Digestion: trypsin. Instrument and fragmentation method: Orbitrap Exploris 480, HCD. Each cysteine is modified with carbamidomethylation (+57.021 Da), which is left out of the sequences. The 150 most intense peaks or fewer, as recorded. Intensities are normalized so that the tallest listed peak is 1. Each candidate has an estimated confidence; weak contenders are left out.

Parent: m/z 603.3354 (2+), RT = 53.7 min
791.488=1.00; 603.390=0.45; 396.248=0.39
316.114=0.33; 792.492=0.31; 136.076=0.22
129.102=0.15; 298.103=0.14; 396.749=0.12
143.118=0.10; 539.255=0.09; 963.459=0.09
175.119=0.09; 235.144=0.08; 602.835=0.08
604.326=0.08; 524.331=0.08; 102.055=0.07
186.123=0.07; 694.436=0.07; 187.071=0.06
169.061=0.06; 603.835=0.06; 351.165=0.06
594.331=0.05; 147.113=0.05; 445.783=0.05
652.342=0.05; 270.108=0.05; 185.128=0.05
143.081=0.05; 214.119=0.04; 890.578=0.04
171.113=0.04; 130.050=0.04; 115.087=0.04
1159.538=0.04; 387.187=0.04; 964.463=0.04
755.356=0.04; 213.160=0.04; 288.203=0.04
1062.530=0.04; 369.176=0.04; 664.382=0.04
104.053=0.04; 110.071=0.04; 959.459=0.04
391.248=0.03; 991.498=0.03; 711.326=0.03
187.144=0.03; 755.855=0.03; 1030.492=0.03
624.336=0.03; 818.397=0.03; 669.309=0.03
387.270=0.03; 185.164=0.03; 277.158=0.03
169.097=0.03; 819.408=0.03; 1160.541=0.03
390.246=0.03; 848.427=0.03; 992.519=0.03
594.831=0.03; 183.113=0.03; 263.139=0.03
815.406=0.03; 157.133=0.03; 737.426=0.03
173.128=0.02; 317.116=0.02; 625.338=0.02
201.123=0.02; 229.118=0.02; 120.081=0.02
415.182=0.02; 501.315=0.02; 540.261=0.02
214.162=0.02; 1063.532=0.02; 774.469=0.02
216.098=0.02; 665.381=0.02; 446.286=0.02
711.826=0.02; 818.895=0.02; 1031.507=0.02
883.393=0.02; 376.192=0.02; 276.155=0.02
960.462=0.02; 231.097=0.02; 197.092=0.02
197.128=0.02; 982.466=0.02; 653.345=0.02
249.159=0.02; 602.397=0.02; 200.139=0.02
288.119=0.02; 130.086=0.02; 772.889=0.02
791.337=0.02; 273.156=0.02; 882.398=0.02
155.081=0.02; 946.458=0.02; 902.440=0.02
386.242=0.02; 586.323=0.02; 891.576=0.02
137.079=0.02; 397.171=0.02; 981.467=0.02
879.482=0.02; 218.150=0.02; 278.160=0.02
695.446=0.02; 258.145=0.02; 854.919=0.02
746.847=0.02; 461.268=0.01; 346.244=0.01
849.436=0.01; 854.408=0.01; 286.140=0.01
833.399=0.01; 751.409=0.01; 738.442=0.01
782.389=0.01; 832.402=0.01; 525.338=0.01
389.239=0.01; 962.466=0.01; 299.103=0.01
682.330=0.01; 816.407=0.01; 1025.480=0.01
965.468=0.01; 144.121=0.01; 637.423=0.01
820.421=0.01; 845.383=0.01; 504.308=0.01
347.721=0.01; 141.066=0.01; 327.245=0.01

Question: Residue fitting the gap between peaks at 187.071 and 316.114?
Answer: The separation is 129.043, consistent with glutamate (E) at residue mass 129.043.

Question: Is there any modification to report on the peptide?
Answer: Modifications to report: none.

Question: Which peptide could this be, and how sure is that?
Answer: EGEVPGIHVIR
Confidence: confident
Other possibilities: none close

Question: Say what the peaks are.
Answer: a1 = 102.055 | imm(H) = 110.071 | internal GI-CO = 143.118 | internal GI-CO 13C = 144.121 | internal PG = 155.081 | b2-H2O = 169.061 | internal GI = 171.113 | y1 = 175.119 | internal VI-CO = 185.164 | b2 = 187.071 | internal VP = 197.128 | internal EV-CO = 201.123 | internal VI = 213.160 | internal EV = 229.118 | internal GEV = 286.140 | a3 = 288.119 | y2 = 288.203 | b3-H2O = 298.103 | b3 = 316.114 | b3 13C = 317.116 | y6++ = 347.721 | a4 = 387.187 | y3 = 387.270 | y7++ = 396.248 | y7++ 13C = 396.749 | b4-H2O = 397.171 | b4 = 415.182 | y8++ = 445.783 | y8++ 13C = 446.286 | y4 = 524.331 | y4 13C = 525.338 | prec-H2O++ = 594.331 | prec-H2O++ 13C = 594.831 | y6 = 694.436 | y7-NH3 = 774.469 | y7 = 791.488 | y7 13C = 792.492
Apparently also in the isolation window: VYSGKIEAGSYIYNSR, charge 3, m/z 602.97; its peaks: b2 = 263.139 | y3 = 376.192 | y4 = 539.255 | y5 = 652.342 | y6 = 815.406 | y7 = 902.440 | y8 = 959.459 | y9 = 1030.492 | y10 = 1159.538